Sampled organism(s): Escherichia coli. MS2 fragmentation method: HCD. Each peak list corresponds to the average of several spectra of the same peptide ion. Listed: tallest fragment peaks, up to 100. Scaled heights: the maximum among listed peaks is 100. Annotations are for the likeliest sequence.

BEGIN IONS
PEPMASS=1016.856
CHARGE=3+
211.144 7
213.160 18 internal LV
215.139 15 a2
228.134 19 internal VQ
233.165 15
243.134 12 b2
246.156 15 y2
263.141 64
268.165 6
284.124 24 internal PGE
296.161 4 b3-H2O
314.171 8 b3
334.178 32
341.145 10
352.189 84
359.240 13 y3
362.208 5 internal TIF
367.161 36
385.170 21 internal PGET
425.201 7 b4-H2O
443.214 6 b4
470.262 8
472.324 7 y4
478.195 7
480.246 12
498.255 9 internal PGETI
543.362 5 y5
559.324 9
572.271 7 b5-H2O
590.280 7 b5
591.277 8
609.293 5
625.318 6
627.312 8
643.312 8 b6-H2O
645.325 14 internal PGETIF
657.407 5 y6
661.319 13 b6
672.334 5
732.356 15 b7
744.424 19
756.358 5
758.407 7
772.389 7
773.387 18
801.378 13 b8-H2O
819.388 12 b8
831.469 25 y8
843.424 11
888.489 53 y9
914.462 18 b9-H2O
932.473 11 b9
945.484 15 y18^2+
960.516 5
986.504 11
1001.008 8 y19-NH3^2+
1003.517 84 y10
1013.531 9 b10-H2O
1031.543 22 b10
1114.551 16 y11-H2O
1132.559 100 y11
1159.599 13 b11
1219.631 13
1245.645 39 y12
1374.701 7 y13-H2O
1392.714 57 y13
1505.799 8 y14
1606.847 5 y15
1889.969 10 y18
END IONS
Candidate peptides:
* ELAEFAASLVQPGETIFIEN[+0.9840]GSSNALLAR (confidence 99%)
Mods: deamidation on N20
Explained intensity: 65%
Bonds covered: 23 of 28
Residues whose order the peaks leave open: E1-L2, P12-E14, A28-R29